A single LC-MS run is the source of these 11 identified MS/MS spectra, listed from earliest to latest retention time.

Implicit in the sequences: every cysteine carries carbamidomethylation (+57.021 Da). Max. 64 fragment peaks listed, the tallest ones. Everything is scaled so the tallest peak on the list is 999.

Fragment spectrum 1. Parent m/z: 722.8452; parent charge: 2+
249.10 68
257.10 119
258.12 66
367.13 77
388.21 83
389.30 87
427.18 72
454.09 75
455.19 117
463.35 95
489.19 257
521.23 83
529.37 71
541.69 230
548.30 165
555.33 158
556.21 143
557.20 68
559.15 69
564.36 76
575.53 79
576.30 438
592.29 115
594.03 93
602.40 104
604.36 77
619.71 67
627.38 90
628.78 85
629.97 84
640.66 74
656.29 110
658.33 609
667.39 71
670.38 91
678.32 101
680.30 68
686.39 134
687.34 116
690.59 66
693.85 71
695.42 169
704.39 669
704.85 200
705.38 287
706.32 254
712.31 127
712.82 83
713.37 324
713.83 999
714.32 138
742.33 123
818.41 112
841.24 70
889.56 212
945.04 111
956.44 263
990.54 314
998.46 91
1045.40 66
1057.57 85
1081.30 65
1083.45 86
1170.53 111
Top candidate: TSEHTADVDTLQK 99%
Labelled peaks:
713.83 parent-H2O++
990.54 y9
956.44 b9
489.19 y4
889.56 y8
556.21 b5
686.39 y6-NH3
742.33 b7
257.10 y2-H2O
455.19 b4
818.41 y7
1170.53 b11
627.38 b6
628.78 y11++
1057.57 b10
388.21 y3
604.36 y5
564.36 y10++
427.18 a4
529.37 b10++
557.20 b5 M+1

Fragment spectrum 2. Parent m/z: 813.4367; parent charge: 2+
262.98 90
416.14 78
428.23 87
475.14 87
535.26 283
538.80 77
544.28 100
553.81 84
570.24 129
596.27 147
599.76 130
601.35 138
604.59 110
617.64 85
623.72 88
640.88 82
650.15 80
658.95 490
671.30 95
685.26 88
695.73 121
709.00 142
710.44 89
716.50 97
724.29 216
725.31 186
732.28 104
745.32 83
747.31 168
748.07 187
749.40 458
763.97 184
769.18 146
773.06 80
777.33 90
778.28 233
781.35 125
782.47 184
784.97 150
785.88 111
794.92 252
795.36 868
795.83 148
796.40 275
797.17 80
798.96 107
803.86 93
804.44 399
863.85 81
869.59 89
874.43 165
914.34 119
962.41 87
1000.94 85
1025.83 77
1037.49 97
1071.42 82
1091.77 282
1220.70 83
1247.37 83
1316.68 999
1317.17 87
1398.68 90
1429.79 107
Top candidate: VPIPVKENVDETSAK 99%
Labelled peaks:
1316.68 y12
658.95 y12++
749.40 y7
804.44 parent-H2O++
535.26 y5
1091.77 b10
763.97 y14++
1429.79 y13
1220.70 b11
650.15 y6 or y12-H2O++

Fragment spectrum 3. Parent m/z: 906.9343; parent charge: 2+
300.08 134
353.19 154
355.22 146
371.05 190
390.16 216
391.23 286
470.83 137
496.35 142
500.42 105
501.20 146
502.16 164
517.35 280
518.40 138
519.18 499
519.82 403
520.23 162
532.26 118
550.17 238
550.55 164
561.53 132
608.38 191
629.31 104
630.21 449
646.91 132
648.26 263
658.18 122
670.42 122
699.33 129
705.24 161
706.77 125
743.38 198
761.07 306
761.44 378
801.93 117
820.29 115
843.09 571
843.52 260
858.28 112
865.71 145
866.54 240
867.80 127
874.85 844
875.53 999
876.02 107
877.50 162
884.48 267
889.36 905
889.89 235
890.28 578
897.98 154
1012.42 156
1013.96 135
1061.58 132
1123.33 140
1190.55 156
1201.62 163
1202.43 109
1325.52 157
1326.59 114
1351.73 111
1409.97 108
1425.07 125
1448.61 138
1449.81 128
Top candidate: SISTVEAIKEM[Oxidation]GADM[Oxidation]AK 90%
Labelled peaks:
884.48 y8
608.38 y6
371.05 b4-H2O
1325.52 y12
1012.42 y9
897.98 parent-H2O++
1448.61 b14
1449.81 b14 M+1
670.42 b7-H2O
1326.59 y12 M+1

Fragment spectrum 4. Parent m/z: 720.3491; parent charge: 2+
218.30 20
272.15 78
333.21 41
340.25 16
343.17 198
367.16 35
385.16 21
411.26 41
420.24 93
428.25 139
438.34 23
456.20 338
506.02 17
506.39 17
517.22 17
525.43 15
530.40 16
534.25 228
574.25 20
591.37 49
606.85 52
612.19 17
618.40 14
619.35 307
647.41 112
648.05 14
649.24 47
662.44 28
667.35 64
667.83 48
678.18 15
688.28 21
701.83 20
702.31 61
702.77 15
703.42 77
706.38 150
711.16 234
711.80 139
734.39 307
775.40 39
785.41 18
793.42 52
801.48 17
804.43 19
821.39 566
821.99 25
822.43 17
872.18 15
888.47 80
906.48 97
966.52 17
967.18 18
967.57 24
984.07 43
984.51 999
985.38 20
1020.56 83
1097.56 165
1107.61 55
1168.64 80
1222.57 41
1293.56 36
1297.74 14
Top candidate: AAEAIYSSLNSDAK 99%
Labelled peaks:
984.51 y9
821.39 y8
456.20 b5
619.35 b6
734.39 y7
711.16 parent-H2O++
534.25 y5
343.17 b4
1097.56 y10
706.38 b7
428.25 a5
647.41 y6
906.48 b9
420.24 y4
1020.56 b10
1168.64 y11
888.47 b9-H2O
272.15 b3
1107.61 b11
793.42 b8
591.37 a6
333.21 y3
411.26 y8++
1222.57 b12
775.40 b8-H2O
1293.56 b13
967.57 y9-NH3
438.34 b5-H2O
688.28 b7-H2O
218.30 y2
985.38 y9 M+1
966.52 y9-H2O

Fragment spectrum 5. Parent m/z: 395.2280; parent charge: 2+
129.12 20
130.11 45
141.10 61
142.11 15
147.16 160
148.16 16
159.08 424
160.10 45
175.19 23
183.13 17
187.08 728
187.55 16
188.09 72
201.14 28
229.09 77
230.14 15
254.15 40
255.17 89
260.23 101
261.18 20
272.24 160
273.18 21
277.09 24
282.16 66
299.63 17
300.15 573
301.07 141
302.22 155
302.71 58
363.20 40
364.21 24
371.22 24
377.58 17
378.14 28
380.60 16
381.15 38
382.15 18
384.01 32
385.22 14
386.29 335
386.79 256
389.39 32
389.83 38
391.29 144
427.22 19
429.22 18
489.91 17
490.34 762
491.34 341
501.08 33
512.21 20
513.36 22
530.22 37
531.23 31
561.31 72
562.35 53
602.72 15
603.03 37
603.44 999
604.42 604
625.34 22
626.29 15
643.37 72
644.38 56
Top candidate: DALVMIK 99%
Labelled peaks:
603.44 y5
490.34 y4
187.08 b2
300.15 b3
159.08 a2
491.34 y4 M+1
386.29 parent-H2O++
147.16 y1
272.24 a3
302.22 y5++
391.29 y3
260.23 y2
643.37 b6
282.16 b3-H2O
130.11 y1-NH3
381.15 b4-H2O
530.22 b5
371.22 a4
625.34 b6-H2O
129.12 y1-H2O

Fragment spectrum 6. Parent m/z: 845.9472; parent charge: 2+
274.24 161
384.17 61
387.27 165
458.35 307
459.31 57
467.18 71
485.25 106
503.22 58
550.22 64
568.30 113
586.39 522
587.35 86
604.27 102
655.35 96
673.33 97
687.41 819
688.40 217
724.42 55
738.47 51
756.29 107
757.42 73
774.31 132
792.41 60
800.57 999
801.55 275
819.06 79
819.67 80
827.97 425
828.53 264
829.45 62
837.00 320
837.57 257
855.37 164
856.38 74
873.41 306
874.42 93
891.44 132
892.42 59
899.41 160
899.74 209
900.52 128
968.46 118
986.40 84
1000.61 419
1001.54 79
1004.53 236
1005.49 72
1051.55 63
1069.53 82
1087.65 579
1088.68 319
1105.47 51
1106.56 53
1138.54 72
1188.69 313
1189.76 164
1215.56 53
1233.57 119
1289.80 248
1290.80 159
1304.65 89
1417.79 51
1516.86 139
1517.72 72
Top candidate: AGDGTTTSTVLTQAIVR 99%
Labelled peaks:
800.57 y7
687.41 y6
1087.65 y10
586.39 y5
1000.61 y9
837.00 parent-H2O++
1088.68 y10 M+1
1188.69 y11
458.35 y4
873.41 b10-H2O
801.55 y7 M+1
1289.80 y12
1004.53 b11
688.40 y6 M+1
899.74 y8
387.27 y3
1189.76 y11 M+1
274.24 y2
1290.80 y12 M+1
1516.86 b16
891.44 b10
774.31 b9-H2O
1233.57 b13
568.30 y5-H2O
485.25 b6-H2O
604.27 b7
673.33 b8-H2O
874.42 b10-H2O M+1
1304.65 b14
587.35 y5 M+1
1001.54 y9 M+1
1517.72 b16 M+1
1005.49 b11 M+1
384.17 b5-H2O
792.41 b9
892.42 b10 M+1
503.22 b6
459.31 y4 M+1
724.42 y14++
1215.56 b13-H2O
1105.47 b12
1417.79 b15

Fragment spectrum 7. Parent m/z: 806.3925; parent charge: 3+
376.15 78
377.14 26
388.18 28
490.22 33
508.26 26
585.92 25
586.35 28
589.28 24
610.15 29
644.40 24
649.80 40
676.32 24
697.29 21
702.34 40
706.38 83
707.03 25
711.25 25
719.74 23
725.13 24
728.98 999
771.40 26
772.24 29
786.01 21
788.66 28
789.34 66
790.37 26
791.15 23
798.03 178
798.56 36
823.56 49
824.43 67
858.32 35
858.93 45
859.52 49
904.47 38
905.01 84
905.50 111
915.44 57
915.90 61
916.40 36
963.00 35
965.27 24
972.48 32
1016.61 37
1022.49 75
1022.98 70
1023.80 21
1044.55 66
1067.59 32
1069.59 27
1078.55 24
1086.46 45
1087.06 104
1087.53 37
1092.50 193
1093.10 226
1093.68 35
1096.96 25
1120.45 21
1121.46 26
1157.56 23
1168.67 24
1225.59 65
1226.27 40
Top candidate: SFPYDPQWVKPPANSAGADELK 90%
Labelled peaks:
1092.50 y20++ or a9
610.15 b5
1120.45 b9

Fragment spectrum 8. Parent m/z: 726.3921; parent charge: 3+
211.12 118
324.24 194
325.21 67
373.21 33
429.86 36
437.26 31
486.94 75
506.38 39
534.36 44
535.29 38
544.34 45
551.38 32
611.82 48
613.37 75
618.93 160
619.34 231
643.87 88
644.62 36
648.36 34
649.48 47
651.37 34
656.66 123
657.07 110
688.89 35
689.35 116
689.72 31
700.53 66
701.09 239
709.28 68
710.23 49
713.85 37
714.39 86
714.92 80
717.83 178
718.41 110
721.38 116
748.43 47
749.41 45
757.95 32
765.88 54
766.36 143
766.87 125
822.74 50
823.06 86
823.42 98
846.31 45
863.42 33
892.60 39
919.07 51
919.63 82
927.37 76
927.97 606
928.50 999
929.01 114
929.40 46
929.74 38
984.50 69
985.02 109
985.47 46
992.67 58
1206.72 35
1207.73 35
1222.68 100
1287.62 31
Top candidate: LPLPILSGTPTDNHGNYIVR 90%
Labelled peaks:
927.97 y17++
324.24 b3
618.93 y17+++
766.36 y14++
656.66 y18+++
211.12 b2
721.38 y6
544.34 y9++
534.36 b5
892.60 b9

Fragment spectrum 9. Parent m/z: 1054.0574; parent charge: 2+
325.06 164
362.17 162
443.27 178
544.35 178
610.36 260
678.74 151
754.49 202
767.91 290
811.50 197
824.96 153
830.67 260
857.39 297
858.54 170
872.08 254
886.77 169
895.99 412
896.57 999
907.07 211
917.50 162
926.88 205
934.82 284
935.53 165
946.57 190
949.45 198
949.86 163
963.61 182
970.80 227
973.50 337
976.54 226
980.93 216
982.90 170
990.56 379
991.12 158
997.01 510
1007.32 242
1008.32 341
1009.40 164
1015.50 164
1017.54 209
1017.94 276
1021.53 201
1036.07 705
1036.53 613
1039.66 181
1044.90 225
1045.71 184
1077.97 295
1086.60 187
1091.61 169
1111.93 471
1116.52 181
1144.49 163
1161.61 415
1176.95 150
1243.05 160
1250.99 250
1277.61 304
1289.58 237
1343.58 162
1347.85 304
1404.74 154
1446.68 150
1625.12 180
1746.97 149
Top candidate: LLDTFIDKSEDQELVLTK 90%
Labelled peaks:
1161.61 y10
1277.61 b11
767.91 b13++
830.67 y7
1289.58 y11
1044.90 parent-H2O++
946.57 b8
443.27 b4
1015.50 b9-H2O
1144.49 b10-H2O or y10-NH3
1404.74 y12
1746.97 b15

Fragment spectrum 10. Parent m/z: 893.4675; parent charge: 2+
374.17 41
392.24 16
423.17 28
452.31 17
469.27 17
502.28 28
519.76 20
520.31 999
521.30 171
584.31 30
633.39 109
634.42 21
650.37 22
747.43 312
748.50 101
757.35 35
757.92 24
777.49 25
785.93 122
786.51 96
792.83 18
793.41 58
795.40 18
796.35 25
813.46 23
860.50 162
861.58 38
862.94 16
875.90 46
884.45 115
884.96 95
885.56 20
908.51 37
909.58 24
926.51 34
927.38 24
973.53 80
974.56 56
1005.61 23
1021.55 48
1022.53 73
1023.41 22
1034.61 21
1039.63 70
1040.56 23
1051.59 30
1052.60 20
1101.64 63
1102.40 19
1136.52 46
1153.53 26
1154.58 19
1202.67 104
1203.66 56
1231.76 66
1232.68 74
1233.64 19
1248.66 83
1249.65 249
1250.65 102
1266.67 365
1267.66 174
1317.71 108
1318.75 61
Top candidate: TNGPVDTQLINIPFEK 99%
Labelled peaks:
520.31 y4
1266.67 b12
747.43 y6
1249.65 b12-NH3
1267.66 b12 M+1
521.30 y4 M+1
860.50 y7
785.93 y14++
884.45 parent-H2O++
633.39 y5
1317.71 y11
1202.67 y10
1250.65 b12-NH3 M+1
748.50 y6 M+1
1248.66 b12-H2O
973.53 y8
1022.53 b10-NH3
1039.63 b10
1101.64 y9
1318.75 y11 M+1
974.56 y8 M+1
1203.66 y10 M+1
1021.55 b10-H2O
1136.52 b11-NH3
861.58 y7 M+1
908.51 b9-H2O
926.51 b9
584.31 b6
502.28 y4-H2O
423.17 y3
1153.53 b11
796.35 b8-NH3
927.38 b9 M+1
1040.56 b10 M+1
813.46 b8
1023.41 b10-NH3 M+1
634.42 y5 M+1
1154.58 b11 M+1
795.40 b8-H2O
452.31 b5-NH3
469.27 b5

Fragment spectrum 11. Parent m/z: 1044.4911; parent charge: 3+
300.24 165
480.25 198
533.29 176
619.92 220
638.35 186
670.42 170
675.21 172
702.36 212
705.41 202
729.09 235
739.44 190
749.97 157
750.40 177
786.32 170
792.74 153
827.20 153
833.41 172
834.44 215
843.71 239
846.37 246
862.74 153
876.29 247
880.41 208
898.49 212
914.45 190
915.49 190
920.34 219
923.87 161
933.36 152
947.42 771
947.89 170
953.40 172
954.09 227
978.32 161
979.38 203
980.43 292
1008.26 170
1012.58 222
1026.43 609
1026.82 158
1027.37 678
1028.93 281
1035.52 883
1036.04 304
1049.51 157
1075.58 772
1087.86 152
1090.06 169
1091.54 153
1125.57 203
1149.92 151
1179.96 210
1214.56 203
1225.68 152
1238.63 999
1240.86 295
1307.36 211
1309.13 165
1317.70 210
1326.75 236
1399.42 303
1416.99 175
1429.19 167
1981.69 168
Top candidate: APPTIPHTVFLDCDDTLYQNQWATAEK 90%
Labelled peaks:
1238.63 y10
1035.52 y17++
1075.58 y9
947.42 y8
1027.37 y17-H2O++ or y17-NH3++
1028.93 b18++
1326.75 y22++
619.92 y10++
1307.36 b22++
1317.70 y22-H2O++
1214.56 b21++
979.38 y16++
705.41 y6
480.25 b5
914.45 b9
833.41 y7
947.89 b17++
1149.92 b20++ or y19-H2O++

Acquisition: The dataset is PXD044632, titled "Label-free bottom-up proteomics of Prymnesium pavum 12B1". The sample was taken from Prymnesium parvum. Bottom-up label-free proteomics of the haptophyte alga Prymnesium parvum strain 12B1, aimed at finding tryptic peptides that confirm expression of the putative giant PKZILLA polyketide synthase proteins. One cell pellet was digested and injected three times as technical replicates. The sample: strain: 12B1; material: lyophilized cell pellet; extract: tryptic peptides (urea/SDS lysate). Digestion: trypsin. Spectra were acquired by CID fragmentation; the instrument was Orbitrap Fusion. Fragment tolerance: 0.5 m/z.